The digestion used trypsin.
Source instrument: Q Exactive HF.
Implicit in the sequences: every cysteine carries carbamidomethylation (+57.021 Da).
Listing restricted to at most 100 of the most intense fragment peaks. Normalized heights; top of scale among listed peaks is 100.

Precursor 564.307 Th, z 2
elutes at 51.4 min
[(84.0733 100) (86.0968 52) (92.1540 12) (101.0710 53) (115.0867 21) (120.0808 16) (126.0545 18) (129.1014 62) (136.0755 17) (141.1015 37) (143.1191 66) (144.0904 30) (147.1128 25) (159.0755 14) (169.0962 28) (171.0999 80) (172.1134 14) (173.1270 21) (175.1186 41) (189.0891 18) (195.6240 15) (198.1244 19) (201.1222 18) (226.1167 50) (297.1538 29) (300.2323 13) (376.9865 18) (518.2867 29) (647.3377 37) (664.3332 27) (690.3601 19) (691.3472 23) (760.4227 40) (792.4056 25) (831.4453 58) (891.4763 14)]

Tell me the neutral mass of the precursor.
Neutral mass: 1126.599 Da; formula: (m/z − 1.00728) × 2.

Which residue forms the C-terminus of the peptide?
Arginine [R].

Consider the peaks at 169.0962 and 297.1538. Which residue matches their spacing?
The spacing comes out at 128.0576. That corresponds to glutamine (Q), residue mass 128.0586.

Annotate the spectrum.
175.1186 -> y1; 518.2867 -> y4; 647.3377 -> y5; 760.4227 -> y6; 831.4453 -> y7; 169.0962 -> b2; 297.1538 -> b3; 141.1015 -> a2; 86.0968 -> imm L/I; 101.0710 -> imm Q

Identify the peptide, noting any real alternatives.
APQALETLER
Chance of being right: 99%

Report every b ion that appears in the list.
b2 and b3.

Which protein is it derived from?
Asparagine--tRNA ligase (asnS, Q97PR0), residues 263 to 272.

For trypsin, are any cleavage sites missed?
Zero.